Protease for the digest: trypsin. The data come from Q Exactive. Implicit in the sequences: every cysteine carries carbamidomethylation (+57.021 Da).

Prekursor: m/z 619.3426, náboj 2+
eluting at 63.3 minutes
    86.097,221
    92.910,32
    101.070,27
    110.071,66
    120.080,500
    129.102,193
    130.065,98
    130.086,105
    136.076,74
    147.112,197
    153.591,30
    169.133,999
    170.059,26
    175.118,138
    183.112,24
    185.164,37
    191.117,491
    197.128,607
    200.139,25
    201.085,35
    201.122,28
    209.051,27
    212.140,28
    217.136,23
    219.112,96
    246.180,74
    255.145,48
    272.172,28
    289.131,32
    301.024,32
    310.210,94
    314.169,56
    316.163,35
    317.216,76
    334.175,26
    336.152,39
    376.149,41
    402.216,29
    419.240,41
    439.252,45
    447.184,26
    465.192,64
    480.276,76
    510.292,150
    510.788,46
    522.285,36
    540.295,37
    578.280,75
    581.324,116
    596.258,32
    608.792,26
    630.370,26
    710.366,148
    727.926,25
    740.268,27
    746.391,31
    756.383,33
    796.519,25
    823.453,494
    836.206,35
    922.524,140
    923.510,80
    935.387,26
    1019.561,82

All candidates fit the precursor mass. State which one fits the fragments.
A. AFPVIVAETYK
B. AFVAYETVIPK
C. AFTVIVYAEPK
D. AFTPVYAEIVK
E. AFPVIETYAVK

Best fit: E

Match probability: 99%
Annotated peaks: 86.097 -> imm. L/I | 120.080 -> imm. F | 129.102 -> y1-H2O | 130.086 -> y1-NH3 | 136.076 -> imm. Y | 147.112 -> y1 | 169.133 -> int. PV-CO | 191.117 -> a2 | 197.128 -> int. PV | 219.112 -> b2 | 246.180 -> y2 | 310.210 -> int. PVI | 316.163 -> b3 | 317.216 -> y3 | 334.175 -> int. YAV | 336.152 -> int. TYA | 439.252 -> int. PVIE | 465.192 -> int. ETYA | 480.276 -> y4 | 510.292 -> y9²⁺ | 581.324 -> y5 | 710.366 -> y6 | 823.453 -> y7 | 922.524 -> y8 | 1019.561 -> y9